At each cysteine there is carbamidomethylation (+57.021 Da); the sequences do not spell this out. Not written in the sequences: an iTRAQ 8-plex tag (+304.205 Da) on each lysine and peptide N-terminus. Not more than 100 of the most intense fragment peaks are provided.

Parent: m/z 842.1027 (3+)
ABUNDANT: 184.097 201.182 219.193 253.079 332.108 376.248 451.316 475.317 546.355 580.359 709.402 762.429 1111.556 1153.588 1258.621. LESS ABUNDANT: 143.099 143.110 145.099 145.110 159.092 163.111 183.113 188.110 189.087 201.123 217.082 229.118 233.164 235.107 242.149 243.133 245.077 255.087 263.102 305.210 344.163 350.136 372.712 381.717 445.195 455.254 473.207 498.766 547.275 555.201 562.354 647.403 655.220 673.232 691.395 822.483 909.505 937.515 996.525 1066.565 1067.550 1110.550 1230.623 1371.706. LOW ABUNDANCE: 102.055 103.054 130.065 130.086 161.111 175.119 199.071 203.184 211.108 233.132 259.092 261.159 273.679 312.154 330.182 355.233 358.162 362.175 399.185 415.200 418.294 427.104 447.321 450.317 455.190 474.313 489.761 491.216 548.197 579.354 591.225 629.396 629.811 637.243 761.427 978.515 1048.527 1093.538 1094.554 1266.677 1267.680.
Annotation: 451.316 y1; 580.359 y2; 709.402 y3; 822.483 y4; 937.515 y5; 1066.565 y6; 1153.588 y7; 1266.677 y8; 376.248 b1; 475.317 b2; 546.355 b3; 647.403 b4; 762.429 b5; 909.505 b6; 996.525 b7; 1111.556 b8; 1258.621 b9; 1371.706 b10; 562.354 y2-H2O; 691.395 y3-H2O; 629.396 b4-H2O; 978.515 b7-H2O; 1093.538 b8-H2O; 447.321 a2; 1230.623 a9; 183.113 internal LS-H2O; 189.087 internal TD-CO; 199.071 internal TD-H2O; 201.123 internal LS; 217.082 internal TD; 229.118 internal DL; 233.164 internal FL-CO; 235.107 internal FS; 243.133 internal LE; 245.077 internal ED; 259.092 internal EE; 261.159 internal FL; 263.102 internal DF; 332.108 internal SED; 350.136 internal DFS; 358.162 internal EDL; 445.195 internal LSED; 102.055 imm. E; 305.210 intact tag; 1267.680 y8 iso1
Likeliest peptide: AVATDFSDFLSEDLEEK
Estimated confidence: 99%
Not ruled out: none
PTMs: only the fixed ones; Precursor mass error: +0.8 ppm; Matched intensity: 63%; Bond coverage: 16 of 16; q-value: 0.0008; Source protein: procollagen-proline 4-dioxygenase (C7M84_002584, A0A3R7PVX0); Location: 218-234; Neutral mass: 2523.286 Da

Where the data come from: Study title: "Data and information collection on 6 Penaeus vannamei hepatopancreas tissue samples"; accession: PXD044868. The analysed material came from Penaeus vannamei. Sample details: material: hepatopancreas; treatment: white spot syndrome virus infection; time: 12 h post infection. Digestion protease: trypsin. Instrument for these spectra: Q Exactive HF.